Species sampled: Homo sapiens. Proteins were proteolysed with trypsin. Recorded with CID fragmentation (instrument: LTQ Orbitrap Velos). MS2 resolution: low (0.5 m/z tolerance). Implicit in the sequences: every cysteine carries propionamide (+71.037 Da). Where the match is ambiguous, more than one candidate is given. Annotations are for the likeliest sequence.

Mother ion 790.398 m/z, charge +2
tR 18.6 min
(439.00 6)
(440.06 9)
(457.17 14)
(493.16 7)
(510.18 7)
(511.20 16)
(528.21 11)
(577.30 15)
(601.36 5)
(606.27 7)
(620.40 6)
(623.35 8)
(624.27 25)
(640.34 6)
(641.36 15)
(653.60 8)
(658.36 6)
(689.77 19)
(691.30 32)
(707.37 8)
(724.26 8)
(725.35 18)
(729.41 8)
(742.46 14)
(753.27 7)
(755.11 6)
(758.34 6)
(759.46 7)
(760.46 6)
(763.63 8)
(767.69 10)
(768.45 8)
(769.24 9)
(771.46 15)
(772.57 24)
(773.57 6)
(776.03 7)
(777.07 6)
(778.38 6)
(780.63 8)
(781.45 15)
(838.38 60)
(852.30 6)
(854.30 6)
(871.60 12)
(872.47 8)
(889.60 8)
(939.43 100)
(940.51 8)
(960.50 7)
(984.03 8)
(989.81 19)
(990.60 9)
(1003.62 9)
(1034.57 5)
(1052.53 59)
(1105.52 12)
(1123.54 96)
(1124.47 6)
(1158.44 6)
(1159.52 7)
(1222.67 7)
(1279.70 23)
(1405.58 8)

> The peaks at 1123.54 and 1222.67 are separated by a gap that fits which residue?
The gap amounts to 99.13; the matching residue is valine (V) at residue mass 99.07.

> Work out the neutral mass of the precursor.
The calculation (m/z − 1.00728) × 2 returns 1578.781 Da.

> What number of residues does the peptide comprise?
Number of residues: 14.

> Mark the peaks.
b5-NH3 440.06, b5 457.17, b6-H2O 510.18, b6-NH3 511.20, b6 528.21, y4 577.30, b7-H2O 623.35, b7-NH3 624.27, y11(2+) 640.34, b7 641.36, y12(2+) 689.77, y5 691.30, b8-NH3 725.35, b8 742.46, precursor-H2O(2+) 781.45, y6 838.38, b9 889.60, y7 939.43, y7 M+1 940.51, b10 1003.62, y8-H2O 1034.57, y8 1052.53, y9-H2O 1105.52, y9 1123.54, y9 M+1 1124.47, b11-H2O 1159.52, y10 1222.67, y11 1279.70, b13 1405.58

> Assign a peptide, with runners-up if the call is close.
SNVGVALTFNCVER
Conf.: very high, 99%
Other possibilities: nothing close